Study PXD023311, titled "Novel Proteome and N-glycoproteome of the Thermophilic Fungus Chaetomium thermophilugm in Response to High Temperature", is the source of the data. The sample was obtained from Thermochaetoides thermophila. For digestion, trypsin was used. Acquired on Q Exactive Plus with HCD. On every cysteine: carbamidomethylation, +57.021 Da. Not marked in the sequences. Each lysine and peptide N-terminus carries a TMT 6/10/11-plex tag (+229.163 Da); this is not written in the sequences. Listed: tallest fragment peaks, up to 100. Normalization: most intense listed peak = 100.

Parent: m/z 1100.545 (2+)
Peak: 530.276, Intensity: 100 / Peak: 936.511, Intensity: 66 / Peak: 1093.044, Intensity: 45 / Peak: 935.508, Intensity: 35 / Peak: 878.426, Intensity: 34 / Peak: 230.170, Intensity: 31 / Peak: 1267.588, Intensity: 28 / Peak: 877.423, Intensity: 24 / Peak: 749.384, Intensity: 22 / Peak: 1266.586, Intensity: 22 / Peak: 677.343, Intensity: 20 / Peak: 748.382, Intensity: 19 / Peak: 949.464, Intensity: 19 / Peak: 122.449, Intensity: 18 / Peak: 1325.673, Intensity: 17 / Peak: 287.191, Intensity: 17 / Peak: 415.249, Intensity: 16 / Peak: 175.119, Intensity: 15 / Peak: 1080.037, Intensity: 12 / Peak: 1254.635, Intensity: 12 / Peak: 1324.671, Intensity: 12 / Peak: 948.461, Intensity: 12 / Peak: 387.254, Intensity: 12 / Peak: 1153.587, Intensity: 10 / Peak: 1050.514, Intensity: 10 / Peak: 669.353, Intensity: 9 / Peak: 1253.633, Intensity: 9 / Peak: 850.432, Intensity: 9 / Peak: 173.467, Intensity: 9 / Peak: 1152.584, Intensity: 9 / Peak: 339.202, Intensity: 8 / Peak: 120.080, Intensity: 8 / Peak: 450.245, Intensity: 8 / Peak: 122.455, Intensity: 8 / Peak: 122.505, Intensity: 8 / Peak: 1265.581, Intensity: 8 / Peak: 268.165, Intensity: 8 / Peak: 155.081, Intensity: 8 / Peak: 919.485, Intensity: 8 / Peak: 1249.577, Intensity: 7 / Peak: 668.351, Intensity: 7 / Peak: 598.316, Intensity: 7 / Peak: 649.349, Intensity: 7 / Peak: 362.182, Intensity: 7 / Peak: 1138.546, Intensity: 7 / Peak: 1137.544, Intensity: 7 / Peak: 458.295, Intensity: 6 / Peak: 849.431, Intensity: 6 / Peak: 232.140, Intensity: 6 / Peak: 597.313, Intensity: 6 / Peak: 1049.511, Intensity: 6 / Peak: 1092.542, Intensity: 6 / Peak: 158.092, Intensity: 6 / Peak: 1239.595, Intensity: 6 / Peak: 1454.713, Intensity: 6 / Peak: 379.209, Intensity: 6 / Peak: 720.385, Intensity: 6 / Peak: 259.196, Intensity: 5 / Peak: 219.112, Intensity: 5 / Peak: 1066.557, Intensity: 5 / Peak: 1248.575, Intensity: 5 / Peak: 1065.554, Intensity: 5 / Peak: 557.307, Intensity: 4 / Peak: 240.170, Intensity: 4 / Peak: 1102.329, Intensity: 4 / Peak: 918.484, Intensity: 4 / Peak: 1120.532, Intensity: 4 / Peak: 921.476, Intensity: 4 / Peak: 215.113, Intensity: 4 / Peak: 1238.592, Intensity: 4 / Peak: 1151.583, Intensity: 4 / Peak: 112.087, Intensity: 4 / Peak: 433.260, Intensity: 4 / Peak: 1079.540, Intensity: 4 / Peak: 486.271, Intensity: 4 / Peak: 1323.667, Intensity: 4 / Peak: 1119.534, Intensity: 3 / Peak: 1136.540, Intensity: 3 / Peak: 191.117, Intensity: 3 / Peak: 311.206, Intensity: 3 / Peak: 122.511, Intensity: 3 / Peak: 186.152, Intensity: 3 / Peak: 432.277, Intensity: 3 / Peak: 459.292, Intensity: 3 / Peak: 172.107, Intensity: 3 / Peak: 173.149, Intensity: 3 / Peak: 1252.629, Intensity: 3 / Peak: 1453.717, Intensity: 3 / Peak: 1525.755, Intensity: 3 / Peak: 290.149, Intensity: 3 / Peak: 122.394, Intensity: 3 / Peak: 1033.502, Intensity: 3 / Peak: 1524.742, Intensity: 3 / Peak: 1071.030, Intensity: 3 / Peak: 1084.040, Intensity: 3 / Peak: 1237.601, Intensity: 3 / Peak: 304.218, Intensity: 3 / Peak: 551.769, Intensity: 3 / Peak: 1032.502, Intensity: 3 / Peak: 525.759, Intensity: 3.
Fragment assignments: 112.087 is imm(R-NH3) | 120.080 is imm(F) | 158.092 is y1-NH3 | 175.119 is y1 | 215.113 is y2-NH3 | 230.170 is intact tag | 232.140 is y2 | 259.196 is a1 | 268.165 is internal PGL | 287.191 is b1 | 290.149 is internal AFA | 339.202 is internal PGLA | 362.182 is y3-NH3 | 379.209 is y3 | 387.254 is a2 | 415.249 is b2 | 450.245 is y4 | 486.271 is internal PGLAF | 530.276 is b3 | 557.307 is internal PGLAFA | 597.313 is y5 | 649.349 is a4 | 668.351 is y6 | 677.343 is b4 | 720.385 is a5 | 748.382 is b5 | 849.431 is a6 | 877.423 is b6 | 918.484 is y9-NH3 | 935.508 is y9 | 948.461 is b7 | 1049.511 is b8 | 1136.540 is b9 | 1151.583 is y11 | 1252.629 is y12 | 1265.581 is b10 | 1323.667 is y13
Candidates, best first:
#1 GQDFAEATSEPGLAFAFGR - very high
PTMs: only the fixed ones
Elemental formula: C96[13C]4H147N24[15N]O31
Calculated mass: 2199.0799 Da
Explained intensity: 44%
Bond coverage: 16 of 18
Protein match: Aspartic-type endopeptidase-like protein (CTHT_0016370, G0S288)
Protein positions: 170-188
Organism: Chaetomium thermophilum
Precursor neutral mass: 2199.075 Da
Residues whose order the peaks leave open: P11-L13